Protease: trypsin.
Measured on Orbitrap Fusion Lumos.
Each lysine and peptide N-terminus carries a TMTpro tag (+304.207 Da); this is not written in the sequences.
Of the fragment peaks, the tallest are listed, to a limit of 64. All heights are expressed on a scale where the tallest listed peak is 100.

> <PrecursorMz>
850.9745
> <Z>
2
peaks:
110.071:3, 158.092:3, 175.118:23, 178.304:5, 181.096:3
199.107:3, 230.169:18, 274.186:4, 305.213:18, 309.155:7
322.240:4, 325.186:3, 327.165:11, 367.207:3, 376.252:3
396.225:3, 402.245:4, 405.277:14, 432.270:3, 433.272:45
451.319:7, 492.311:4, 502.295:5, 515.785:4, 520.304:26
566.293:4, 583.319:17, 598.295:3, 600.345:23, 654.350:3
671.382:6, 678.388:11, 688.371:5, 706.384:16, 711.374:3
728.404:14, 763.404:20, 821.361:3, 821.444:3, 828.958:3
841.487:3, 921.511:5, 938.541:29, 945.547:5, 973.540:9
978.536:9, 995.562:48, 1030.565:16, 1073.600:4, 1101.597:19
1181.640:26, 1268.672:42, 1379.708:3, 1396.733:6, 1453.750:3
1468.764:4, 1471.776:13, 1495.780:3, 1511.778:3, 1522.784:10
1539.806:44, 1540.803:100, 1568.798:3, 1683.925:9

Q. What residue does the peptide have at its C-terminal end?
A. R, that is, arginine.

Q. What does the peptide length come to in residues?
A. Residues: 13.

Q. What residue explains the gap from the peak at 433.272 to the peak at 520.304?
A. Spacing 87.032 -> serine (S), residue mass 87.032.

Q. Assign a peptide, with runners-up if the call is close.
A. QSWGPLGAPTQVR
Certainty: 0.99

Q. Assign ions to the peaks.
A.
- y_10, 995.562
- b_1, 433.272
- y_12, 1268.672
- y_9, 938.541
- y_11, 1181.640
- b_2, 520.304
- y_1, 175.118
- y_5, 600.345
- b_4, 763.404
- b_8, 1101.597
- intact tag, 305.213
- y_5-NH3, 583.319
- b_3, 706.384
- b_7, 1030.565
- y_7, 728.404
- a_1, 405.277
- a_3, 678.388
- int. PTQ, 327.165
- b_6, 973.540
- y_10-NH3, 978.536
- int. PTQ-H2O, 309.155
- y_6, 671.382
- y_9-NH3, 921.511
- b_2-H2O, 502.295
- b_3-H2O, 688.371
- a_6, 945.547
- a_2, 492.311
- y_2, 274.186
- a_8, 1073.600
- y_3, 402.245
- int. PT, 199.107
- y_8, 841.487
- y_1-NH3, 158.092
- int. PT-H2O, 181.096
- y_7-NH3, 711.374
- y_6-NH3, 654.350
- int. GPLG, 325.186

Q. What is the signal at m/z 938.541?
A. The peak at m/z 938.541 is y_9: the last 9 residues (PLGAPTQVR), charge 1+.